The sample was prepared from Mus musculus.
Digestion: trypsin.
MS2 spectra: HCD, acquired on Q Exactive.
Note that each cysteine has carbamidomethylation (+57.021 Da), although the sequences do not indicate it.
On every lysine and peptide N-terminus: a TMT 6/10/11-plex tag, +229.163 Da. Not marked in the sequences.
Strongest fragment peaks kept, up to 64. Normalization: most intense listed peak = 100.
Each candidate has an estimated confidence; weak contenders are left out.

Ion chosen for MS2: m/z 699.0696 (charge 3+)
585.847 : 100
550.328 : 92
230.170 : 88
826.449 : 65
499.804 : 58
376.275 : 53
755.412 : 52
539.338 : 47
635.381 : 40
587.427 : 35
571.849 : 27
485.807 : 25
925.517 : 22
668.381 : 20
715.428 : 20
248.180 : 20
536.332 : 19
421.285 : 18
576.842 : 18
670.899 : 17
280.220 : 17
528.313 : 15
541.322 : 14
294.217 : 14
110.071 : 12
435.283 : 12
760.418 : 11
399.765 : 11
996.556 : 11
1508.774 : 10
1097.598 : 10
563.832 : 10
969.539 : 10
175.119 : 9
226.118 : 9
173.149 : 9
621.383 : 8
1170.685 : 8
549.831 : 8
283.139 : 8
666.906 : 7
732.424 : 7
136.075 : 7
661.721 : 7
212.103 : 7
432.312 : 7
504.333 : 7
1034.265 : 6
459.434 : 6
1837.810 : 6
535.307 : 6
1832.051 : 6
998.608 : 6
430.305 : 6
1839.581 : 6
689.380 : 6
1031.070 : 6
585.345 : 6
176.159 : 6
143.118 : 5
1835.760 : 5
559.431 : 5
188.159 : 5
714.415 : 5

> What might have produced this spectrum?
#1 KPNAETAVASEYK - 0.99

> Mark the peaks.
{"y1": 376.275, "y2": 539.338, "y3": 668.381, "y4": 755.412, "y5": 826.449, "y6": 925.517, "y7": 996.556, "y8": 1097.598, "y12": 1508.774, "b1": 587.427, "b1++": 294.217, "b3++": 399.765, "b4++": 435.283, "b5": 998.608, "b5++": 499.804, "b6++": 550.328, "b7": 1170.685, "b7++": 585.847, "b8++": 635.381, "b9++": 670.899, "b10++": 714.415, "b6-H2O++": 541.322, "b7-H2O++": 576.842, "a1": 559.431, "int(PN)": 212.103, "int(PNA)": 283.139, "immonium Y": 136.075, "intact tag": 230.170}

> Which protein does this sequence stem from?
Wings apart-like protein homolog (Wapl, Q65Z40), residues 193 to 205.

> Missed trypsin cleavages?
No site was missed.